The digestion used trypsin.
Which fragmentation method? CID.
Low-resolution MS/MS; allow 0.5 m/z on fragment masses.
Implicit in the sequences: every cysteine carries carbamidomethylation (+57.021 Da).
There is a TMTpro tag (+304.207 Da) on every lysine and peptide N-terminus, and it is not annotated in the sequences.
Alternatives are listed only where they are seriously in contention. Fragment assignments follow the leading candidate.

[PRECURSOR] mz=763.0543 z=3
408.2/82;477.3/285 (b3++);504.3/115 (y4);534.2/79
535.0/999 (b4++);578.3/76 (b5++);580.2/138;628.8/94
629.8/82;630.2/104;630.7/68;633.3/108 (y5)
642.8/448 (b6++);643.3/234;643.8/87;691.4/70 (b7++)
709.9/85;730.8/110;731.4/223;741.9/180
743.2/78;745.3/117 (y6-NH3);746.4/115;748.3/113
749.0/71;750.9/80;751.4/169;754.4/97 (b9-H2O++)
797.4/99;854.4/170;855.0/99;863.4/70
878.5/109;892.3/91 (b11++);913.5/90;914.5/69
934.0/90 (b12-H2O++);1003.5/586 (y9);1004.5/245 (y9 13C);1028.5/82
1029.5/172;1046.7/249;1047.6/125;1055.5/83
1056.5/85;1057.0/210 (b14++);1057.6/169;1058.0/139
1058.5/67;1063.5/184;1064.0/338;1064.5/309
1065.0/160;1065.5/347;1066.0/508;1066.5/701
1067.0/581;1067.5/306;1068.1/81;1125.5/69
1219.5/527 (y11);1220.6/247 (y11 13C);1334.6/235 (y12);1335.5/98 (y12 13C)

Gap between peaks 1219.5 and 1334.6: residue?
The gap comes to 115.1. The residue that fits is aspartate (D), residue mass 115.0.

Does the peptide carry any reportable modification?
None.

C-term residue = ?
The residue is arginine (R).

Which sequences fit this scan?
TKDDSEPSGEETVER, probability 0.99

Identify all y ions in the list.
y4, y5, y9, y11 and y12.

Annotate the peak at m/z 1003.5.
The peak at m/z 1003.5 is assigned to y9, which represents the last 9 residues (PSGEETVER), charge 1+.